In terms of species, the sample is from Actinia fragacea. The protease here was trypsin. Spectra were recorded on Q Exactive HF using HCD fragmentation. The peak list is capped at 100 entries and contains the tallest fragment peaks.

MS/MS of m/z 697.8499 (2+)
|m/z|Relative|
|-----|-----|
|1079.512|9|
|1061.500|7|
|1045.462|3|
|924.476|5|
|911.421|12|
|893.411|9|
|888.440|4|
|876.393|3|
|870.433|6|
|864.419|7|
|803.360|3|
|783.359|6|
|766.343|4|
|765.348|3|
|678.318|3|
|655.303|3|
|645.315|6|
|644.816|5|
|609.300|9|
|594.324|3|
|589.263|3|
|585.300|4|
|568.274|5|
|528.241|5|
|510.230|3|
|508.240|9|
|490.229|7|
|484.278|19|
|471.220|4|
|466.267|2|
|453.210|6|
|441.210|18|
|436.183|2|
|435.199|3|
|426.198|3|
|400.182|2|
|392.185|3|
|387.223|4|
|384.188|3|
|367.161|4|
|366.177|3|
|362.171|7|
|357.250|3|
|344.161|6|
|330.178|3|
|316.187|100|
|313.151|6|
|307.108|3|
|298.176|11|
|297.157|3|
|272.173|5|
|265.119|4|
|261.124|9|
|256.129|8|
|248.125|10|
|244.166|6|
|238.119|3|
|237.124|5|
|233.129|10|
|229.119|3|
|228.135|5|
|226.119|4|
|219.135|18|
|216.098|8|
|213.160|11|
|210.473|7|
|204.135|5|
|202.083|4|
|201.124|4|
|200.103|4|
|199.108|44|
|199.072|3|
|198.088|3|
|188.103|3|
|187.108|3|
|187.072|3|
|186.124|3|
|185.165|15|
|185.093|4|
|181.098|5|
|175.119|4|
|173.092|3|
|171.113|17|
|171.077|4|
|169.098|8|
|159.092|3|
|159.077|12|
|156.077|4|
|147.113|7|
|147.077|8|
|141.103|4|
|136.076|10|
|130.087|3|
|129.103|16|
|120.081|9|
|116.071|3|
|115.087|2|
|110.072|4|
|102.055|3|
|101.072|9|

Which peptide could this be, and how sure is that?
QSPASPSGAQPAPTV - 99%

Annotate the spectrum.
219.135: y2, 316.187: y3, 387.223: y4, 484.278: y5, 924.476: y10, 216.098: b2, 313.151: b3, 384.188: b4, 471.220: b5, 568.274: b6, 655.303: b7, 783.359: b9, 911.421: b10, 1079.512: b12, 201.124: y2-H2O, 298.176: y3-H2O, 466.267: y5-H2O, 594.324: y6-H2O, 198.088: b2-H2O, 199.072: b2-NH3, 366.177: b4-H2O, 367.161: b4-NH3, 453.210: b5-H2O, 765.348: b9-H2O, 766.343: b9-NH3, 893.411: b10-H2O, 1061.500: b12-H2O, 101.072: a1, 188.103: a2, 238.119: int(SPA-H2O), 256.129: int(SPA), 297.157: int(AQP), 441.210: int(PSGAQ)

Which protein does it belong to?
PDZ and LIM domain protein 5-like isoform X1 (LOC116308055, A0A6P8J2Q6, Actinia tenebrosa), residues 130 to 144.

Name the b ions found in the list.
b2, b3, b4, b5, b6, b7, b9, b10 and b12.

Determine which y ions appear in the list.
y2, y3, y4, y5 and y10.